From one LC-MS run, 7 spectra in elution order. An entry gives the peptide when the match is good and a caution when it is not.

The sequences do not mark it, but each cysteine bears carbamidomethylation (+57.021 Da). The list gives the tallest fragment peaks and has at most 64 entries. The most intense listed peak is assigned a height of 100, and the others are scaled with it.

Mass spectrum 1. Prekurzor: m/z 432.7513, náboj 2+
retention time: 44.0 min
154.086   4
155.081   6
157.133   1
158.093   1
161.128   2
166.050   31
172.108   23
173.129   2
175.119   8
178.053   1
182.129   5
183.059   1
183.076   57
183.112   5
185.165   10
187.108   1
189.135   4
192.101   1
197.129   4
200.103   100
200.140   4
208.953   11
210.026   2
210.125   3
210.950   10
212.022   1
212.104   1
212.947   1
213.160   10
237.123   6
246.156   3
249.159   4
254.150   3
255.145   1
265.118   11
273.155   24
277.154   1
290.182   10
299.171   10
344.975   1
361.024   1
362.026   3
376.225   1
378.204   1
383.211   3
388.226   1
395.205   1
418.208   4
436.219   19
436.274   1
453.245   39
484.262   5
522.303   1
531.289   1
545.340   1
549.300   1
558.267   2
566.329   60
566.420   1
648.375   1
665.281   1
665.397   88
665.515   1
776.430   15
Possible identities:
1. AQVIYTR(+14.02) [85%]
2. none of these [15%]
PTMs: methylation on R7
Formula: C39H65N11O11
Precursor mass error: +1.8 ppm
Backbone bonds with an ion: 5 of 6
From protein: Small ribosomal subunit protein eS25 (Rps25, P62852)
Protein positions: 105-111
Neutral mass: 863.488 Da
Order not fixed by the main ion series: A1-Q2
Fragment assignments:
| m/z | ion |
|---|---|
| 172.108 | a2 |
| 183.076 | b2-NH3 |
| 185.165 | int. VI-CO |
| 189.135 | y1 |
| 200.103 | b2 |
| 213.160 | int. VI |
| 237.123 | int. YT-CO |
| 249.159 | int. IY-CO |
| 265.118 | int. YT |
| 273.155 | y2-NH3 |
| 277.154 | int. IY |
| 290.182 | y2 |
| 299.171 | b3 |
| 376.225 | int. VIY |
| 378.204 | int. IYT |
| 388.226 | y6-H2O++ |
| 436.219 | y3-NH3 |
| 453.245 | y3 |
| 549.300 | y4-NH3 |
| 566.329 | y4 |
| 648.375 | y5-NH3 |
| 665.397 | y5 |
| 776.430 | y6-NH3 |

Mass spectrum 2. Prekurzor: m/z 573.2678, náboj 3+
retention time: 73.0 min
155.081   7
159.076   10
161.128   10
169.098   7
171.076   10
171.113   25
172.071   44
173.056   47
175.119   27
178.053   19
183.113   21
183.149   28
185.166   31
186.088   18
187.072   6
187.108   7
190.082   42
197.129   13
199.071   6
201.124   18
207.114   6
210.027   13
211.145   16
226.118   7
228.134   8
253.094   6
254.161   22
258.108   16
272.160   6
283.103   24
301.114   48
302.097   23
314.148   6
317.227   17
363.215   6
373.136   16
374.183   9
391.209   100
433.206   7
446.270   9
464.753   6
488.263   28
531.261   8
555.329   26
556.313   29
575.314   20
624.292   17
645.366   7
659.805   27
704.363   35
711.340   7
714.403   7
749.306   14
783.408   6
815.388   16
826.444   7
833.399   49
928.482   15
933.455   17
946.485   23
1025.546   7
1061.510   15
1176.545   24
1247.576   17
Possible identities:
1. DGQVAADDLEEEREK(+14.02) [35%]
2. DGQVAADDLEEERE(+14.02)K [35%]
3. DGQVAADDLEEER(+14.02)EK [15%]
The site of the modification is ambiguous.
From protein: Microtubule-associated protein 9 (Map9, Q3TRR0)
Protein positions: 304-318
Neutral mass: 1716.782 Da
Fragment assignments under the best match:
| m/z | ion |
|---|---|
| 161.128 | y1 |
| 173.056 | b2 |
| 258.108 | int. AAD |
| 272.160 | y2-H2O |
| 283.103 | b3-H2O |
| 301.114 | b3 |
| 302.097 | int. ADD |
| 373.136 | int. AADD |
| 446.270 | y3 |
| 531.261 | y8++ |
| 575.314 | y4 |
| 624.292 | y10++ |
| 659.805 | y11++ |
| 704.363 | y5 |
| 815.388 | y6-H2O |
| 833.399 | y6 |
| 946.485 | y7 |
| 1061.510 | y8 |
| 1176.545 | y9 |
| 1247.576 | y10 |

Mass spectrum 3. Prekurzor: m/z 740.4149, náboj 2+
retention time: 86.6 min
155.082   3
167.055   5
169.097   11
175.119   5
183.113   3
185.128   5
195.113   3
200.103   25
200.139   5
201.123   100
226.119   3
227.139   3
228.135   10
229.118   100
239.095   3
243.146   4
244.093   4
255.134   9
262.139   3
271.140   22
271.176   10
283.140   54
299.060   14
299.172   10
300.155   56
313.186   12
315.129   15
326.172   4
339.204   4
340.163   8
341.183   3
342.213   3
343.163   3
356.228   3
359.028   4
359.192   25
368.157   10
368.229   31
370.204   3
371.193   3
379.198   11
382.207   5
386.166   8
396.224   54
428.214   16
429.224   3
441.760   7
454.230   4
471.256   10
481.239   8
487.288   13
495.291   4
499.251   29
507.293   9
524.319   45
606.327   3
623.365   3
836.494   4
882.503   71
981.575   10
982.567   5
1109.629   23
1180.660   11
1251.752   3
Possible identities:
1. DLAAGAVPANLKPS(+27.99)K [75%]
2. DLAAGAVPANLKPSK(+27.99) [15%]
The site of the modification is ambiguous.
From protein: Microtubule-associated protein 1A (Map1a, Q9QYR6)
Protein positions: 298-312
Neutral mass: 1478.815 Da
Fragment assignments under the best match:
| m/z | ion |
|---|---|
| 169.097 | int. PA |
| 185.128 | int. LA |
| 200.103 | int. AAG |
| 200.139 | int. NL-CO |
| 201.123 | a2 |
| 228.135 | int. NL |
| 229.118 | b2 |
| 262.139 | y2 |
| 271.140 | int. AAGA |
| 283.140 | int. PAN |
| 299.172 | int. ANL |
| 300.155 | b3 |
| 313.186 | int. LAAG |
| 339.204 | int. AVPA |
| 341.183 | y3-H2O |
| 356.228 | int. NLK |
| 359.192 | y3 |
| 371.193 | b4 |
| 382.207 | int. VPAN |
| 396.224 | int. PANL |
| 428.214 | b5 |
| 441.760 | y8++ |
| 471.256 | a6 |
| 481.239 | b6-H2O |
| 487.288 | y4 |
| 499.251 | b6 |
| 524.319 | int. PANLK |
| 882.503 | y8 |
| 981.575 | y9 |
| 1109.629 | y11 |
| 1180.660 | y12 |

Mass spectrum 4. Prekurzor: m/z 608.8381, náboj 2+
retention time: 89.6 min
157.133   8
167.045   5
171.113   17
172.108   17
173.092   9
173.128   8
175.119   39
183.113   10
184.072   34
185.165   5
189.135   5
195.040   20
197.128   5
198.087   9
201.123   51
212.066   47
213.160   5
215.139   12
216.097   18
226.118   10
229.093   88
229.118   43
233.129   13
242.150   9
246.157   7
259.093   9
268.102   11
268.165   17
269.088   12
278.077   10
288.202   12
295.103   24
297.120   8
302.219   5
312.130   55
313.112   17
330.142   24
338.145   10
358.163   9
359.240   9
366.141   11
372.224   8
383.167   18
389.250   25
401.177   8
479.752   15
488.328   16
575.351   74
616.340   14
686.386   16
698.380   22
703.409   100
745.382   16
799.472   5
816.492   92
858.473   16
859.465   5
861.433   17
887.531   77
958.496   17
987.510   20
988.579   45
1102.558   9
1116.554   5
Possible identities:
1. NNTALQSVSLR(+14.02) [85%]
2. none of these [15%]
PTMs: methylation on R11
Formula: C50H89N17O18
Precursor mass error: +3.7 ppm
Backbone bonds with an ion: 8 of 10
From protein: Rho guanine nucleotide exchange factor 2 (Arhgef2, Q60875)
Protein positions: 101-111
Neutral mass: 1215.662 Da
Order not fixed by the main ion series: S7-V8
Fragment assignments:
| m/z | ion |
|---|---|
| 172.108 | y1-NH3 |
| 173.092 | int. TA |
| 173.128 | int. SL-CO |
| 183.113 | int. SL-H2O |
| 189.135 | y1 |
| 198.087 | int. NT-H2O |
| 201.123 | int. SL |
| 212.066 | b2-NH3 |
| 216.097 | int. NT |
| 229.093 | b2 |
| 242.150 | int. LQ |
| 302.219 | y2 |
| 312.130 | b3-H2O |
| 313.112 | b3-NH3 |
| 330.142 | b3 |
| 372.224 | y3-NH3 |
| 383.167 | b4-H2O |
| 389.250 | y3 |
| 401.177 | b4 |
| 575.351 | y5 |
| 686.386 | y6-NH3 |
| 703.409 | y6 |
| 799.472 | y7-NH3 |
| 816.492 | y7 |
| 887.531 | y8 |
| 988.579 | y9 |

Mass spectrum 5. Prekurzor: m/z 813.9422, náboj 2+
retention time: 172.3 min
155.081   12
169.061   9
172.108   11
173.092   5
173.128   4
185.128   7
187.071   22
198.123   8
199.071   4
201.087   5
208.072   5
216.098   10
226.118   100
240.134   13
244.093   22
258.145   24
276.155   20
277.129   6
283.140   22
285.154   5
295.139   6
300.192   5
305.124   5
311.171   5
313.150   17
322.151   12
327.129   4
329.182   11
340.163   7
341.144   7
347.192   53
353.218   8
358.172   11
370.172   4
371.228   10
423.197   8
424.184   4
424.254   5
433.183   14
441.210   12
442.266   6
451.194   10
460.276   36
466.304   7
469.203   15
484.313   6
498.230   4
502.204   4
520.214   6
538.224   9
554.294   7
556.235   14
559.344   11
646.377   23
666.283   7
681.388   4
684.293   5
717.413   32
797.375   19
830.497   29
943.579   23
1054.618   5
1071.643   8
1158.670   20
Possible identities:
1. (+27.99)-SAGPQSQLLASVIAEK [85%]
2. none of these [15%]
PTMs: formylation on the N-terminus
Formula: C70H119N19O25
Precursor mass error: +4.5 ppm
Backbone bonds with an ion: 13 of 15
From protein: Beta-adducin (Add2, Q9QYB8)
Protein positions: 512-527
Neutral mass: 1625.870 Da
Order not fixed by the main ion series: S1-A2, E15-K16
Fragment assignments:
| m/z | ion |
|---|---|
| 155.081 | int. GP |
| 169.061 | b2-H2O |
| 173.092 | int. AE-CO |
| 185.128 | int. LA |
| 187.071 | b2 |
| 198.123 | int. PQ-CO |
| 201.087 | int. AE |
| 216.098 | a3 |
| 226.118 | int. PQ |
| 244.093 | b3 |
| 258.145 | y2-H2O |
| 276.155 | y2 |
| 283.140 | int. GPQ |
| 300.192 | int. SVI |
| 313.150 | a4 |
| 329.182 | y3-H2O |
| 341.144 | b4 |
| 347.192 | y3 |
| 370.172 | int. GPQS |
| 371.228 | int. LASV |
| 441.210 | a5 |
| 442.266 | y4-H2O |
| 451.194 | b5-H2O |
| 460.276 | y4 |
| 469.203 | b5 |
| 538.224 | b6-H2O |
| 554.294 | int. PQSQL |
| 556.235 | b6 |
| 559.344 | y5 |
| 646.377 | y6 |
| 666.283 | b7-H2O |
| 684.293 | b7 |
| 717.413 | y7 |
| 797.375 | b8 |
| 830.497 | y8 |
| 943.579 | y9 |
| 1054.618 | y10-NH3 |
| 1071.643 | y10 |
| 1158.670 | y11 |

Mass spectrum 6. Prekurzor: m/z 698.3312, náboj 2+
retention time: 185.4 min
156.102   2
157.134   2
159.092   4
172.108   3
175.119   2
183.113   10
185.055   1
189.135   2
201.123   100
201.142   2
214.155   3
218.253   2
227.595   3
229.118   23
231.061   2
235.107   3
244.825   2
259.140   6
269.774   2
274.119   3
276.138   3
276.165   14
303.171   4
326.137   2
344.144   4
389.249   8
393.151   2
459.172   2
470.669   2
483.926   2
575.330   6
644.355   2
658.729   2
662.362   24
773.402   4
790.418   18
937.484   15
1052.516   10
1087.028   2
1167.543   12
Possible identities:
1. DLDDFQSWLSR(+14.02) [90%]
PTMs: methylation on R11
Formula: C62H90N16O21
Precursor mass error: +0.9 ppm
Backbone bonds with an ion: 9 of 10
From protein: Spectrin beta chain, non-erythrocytic 1 (Sptbn1, Q62261)
Protein positions: 1070-1080
Neutral mass: 1394.648 Da
Order not fixed by the main ion series: D1-L2
Fragment assignments:
| m/z | ion |
|---|---|
| 159.092 | immonium W |
| 172.108 | y1-NH3 |
| 189.135 | y1 |
| 201.123 | a2 |
| 229.118 | b2 |
| 231.061 | int. DD |
| 259.140 | y2-NH3 |
| 274.119 | int. SW |
| 276.165 | y2 |
| 326.137 | b3-H2O |
| 344.144 | b3 |
| 389.249 | y3 |
| 459.172 | b4 |
| 575.330 | y4 |
| 644.355 | y5-H2O |
| 662.362 | y5 |
| 773.402 | y6-NH3 |
| 790.418 | y6 |
| 937.484 | y7 |
| 1052.516 | y8 |
| 1167.543 | y9 |

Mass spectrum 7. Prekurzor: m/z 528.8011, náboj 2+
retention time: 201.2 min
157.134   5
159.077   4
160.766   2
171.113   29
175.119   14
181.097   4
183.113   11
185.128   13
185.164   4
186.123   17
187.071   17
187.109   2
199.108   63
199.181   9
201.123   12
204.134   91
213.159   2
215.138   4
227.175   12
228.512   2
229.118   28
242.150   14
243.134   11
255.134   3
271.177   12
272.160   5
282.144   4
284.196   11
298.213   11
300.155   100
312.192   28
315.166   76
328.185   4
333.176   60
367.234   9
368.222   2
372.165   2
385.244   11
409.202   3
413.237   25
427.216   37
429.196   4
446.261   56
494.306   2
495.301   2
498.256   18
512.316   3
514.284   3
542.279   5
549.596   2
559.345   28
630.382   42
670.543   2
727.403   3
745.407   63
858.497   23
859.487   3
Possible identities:
1. (+27.99)-AVLDALLEGK [90%]
PTMs: formylation on the N-terminus
Formula: C47H81N11O16
Precursor mass error: +1.3 ppm
Backbone bonds with an ion: 7 of 9
Neutral mass: 1055.588 Da
Order not fixed by the main ion series: A1-V2, G9-K10
Fragment assignments:
| m/z | ion |
|---|---|
| 157.134 | int. AL-CO |
| 159.077 | int. DA-CO |
| 171.113 | a2 |
| 181.097 | b2-H2O |
| 185.128 | int. AL |
| 185.164 | int. VL-CO |
| 186.123 | y2-H2O |
| 187.071 | int. DA |
| 187.109 | y2-NH3 |
| 199.108 | b2 |
| 199.181 | int. LL-CO |
| 201.123 | int. LD-CO |
| 204.134 | y2 |
| 213.159 | int. VL |
| 215.138 | int. LE-CO |
| 227.175 | int. LL |
| 229.118 | int. LD |
| 243.134 | int. LE |
| 284.196 | a3 |
| 298.213 | int. ALL |
| 300.155 | int. LDA |
| 312.192 | b3 |
| 315.166 | y3-H2O |
| 328.185 | int. VLD |
| 333.176 | y3 |
| 413.237 | int. LDAL |
| 427.216 | b4 |
| 446.261 | y4 |
| 498.256 | b5 |
| 559.345 | y5 |
| 630.382 | y6 |
| 727.403 | y7-H2O |
| 745.407 | y7 |
| 858.497 | y8 |

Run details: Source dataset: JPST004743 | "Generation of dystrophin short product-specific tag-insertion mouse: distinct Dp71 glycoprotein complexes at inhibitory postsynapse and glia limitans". The specimen is from Mus musculus. Proteins were cut into peptides with trypsin. The instrument was Q Exactive, and the fragmentation method was HCD.